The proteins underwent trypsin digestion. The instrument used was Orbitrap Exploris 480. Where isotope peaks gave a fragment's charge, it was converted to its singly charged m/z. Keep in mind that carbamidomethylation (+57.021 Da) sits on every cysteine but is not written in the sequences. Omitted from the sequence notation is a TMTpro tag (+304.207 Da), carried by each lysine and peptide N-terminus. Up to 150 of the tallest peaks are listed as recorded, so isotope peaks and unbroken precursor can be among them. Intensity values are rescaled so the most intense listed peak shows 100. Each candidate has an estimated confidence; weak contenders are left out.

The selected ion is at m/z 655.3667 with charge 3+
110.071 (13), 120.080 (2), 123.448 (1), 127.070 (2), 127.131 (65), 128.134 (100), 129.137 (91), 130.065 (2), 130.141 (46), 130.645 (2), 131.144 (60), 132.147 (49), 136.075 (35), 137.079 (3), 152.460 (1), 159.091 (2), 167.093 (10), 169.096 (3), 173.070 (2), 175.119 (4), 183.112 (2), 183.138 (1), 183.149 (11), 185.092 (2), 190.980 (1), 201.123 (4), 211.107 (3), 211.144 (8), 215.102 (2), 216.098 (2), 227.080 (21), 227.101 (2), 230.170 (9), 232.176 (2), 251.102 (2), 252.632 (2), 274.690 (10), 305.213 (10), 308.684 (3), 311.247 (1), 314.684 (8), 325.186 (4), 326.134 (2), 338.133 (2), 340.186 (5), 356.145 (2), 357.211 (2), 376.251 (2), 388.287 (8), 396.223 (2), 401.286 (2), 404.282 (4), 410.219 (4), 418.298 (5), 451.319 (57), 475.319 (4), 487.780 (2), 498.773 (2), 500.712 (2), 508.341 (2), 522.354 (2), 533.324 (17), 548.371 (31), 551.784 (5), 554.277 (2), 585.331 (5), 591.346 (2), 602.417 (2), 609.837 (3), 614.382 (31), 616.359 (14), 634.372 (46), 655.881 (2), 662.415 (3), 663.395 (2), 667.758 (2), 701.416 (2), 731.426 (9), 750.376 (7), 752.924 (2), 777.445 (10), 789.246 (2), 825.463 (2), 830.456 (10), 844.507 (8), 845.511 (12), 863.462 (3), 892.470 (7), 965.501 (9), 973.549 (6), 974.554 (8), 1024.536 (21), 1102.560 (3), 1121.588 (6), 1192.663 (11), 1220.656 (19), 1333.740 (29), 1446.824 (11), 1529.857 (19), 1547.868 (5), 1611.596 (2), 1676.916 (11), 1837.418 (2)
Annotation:
ion	m/z
y1+	451.319
y2+	614.382
y3+	777.445
y4+	892.470
b1+	418.298
b2+	533.324
b3+	634.372
b4+	731.426
b5+	844.507
b6+	973.549
y6-H2O++	551.784
b3-H2O+	616.359
int(PIE)	340.186
int(PIEVD)	554.277
imm Y	136.075
cleaved tag	305.213
reporter	127.131
reporter	128.134
reporter	129.137
reporter	130.141
reporter	131.144
reporter	132.147
imm Y 13C	137.079
Best hit: IDTPIEVDYYK (prob. 99%)
Modified residues: only the fixed ones | Elemental formula: C79[13C]14H144N14[15N]4O27 | Calculated mass: 1963.0799 Da | Precursor mass error: -0.8 ppm | Share of listed intensity explained: 61% | Bond coverage: 10 of 10 | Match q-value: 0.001 | Precursor neutral mass: 1963.078 Da